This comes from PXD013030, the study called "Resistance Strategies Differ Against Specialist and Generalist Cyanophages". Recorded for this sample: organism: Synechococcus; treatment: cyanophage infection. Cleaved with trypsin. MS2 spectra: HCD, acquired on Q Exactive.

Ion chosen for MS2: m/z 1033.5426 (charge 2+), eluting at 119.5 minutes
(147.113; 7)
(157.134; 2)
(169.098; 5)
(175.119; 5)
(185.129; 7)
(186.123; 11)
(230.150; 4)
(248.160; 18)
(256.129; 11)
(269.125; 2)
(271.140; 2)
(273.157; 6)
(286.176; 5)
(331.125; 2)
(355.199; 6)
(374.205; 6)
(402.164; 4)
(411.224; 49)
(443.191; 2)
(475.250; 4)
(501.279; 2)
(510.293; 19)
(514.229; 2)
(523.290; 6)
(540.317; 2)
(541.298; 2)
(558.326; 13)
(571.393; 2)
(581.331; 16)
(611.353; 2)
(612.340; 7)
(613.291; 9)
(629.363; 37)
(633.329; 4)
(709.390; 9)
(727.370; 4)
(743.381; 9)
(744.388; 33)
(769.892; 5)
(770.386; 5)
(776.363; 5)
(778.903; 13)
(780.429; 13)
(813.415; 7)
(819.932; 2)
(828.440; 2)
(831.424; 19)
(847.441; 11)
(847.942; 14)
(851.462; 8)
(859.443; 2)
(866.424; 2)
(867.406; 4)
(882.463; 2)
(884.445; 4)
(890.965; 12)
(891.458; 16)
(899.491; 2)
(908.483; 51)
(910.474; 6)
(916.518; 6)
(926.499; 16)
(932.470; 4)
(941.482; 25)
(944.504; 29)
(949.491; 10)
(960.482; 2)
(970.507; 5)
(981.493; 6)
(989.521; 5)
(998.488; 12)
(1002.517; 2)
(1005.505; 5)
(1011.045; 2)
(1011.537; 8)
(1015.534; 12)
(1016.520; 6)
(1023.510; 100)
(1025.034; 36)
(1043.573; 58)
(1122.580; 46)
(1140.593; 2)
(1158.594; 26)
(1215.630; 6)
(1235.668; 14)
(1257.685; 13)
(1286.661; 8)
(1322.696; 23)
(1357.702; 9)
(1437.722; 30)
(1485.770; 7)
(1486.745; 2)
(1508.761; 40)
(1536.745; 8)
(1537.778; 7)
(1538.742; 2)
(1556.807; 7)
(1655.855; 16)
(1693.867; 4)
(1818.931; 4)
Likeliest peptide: ALTSK(+58.01)ADSLVNGAAQAVYTK
Est. probability: 75%
Other possibilities: anything else (confidence 25%)
Precursor neutral mass: 2065.071 Da
Ions assigned:
147.11: y1
157.13: a2
185.13: b2
230.15: y2-H2O
248.16: y2
271.14: int(VNG)
286.18: b3
355.20: b4-H2O
411.22: y3
510.29: y4
541.30: b5-H2O
581.33: y5
612.34: b6-H2O
709.39: y6
727.37: b7-H2O
743.38: b15^2
769.89: b16-H2O^2
770.39: b16-NH3^2
778.90: b16^2
780.43: y7
819.93: b17-NH3^2
828.44: b17^2
847.44: y16^2
847.94: y16^2+i
851.46: y8
890.97: y17^2
891.46: y9-NH3
908.48: y9
932.47: y18-H2O^2
941.48: y18^2
960.48: b19^2
989.52: y19-NH3^2
1005.51: y10-NH3
1025.03: precursor-NH3^2
1140.59: b11-H2O
1158.59: b11
1215.63: b12
1286.66: b13
1357.70: b14
1485.77: b15
1556.81: b16
1655.86: b17
1693.87: y16
1818.93: b18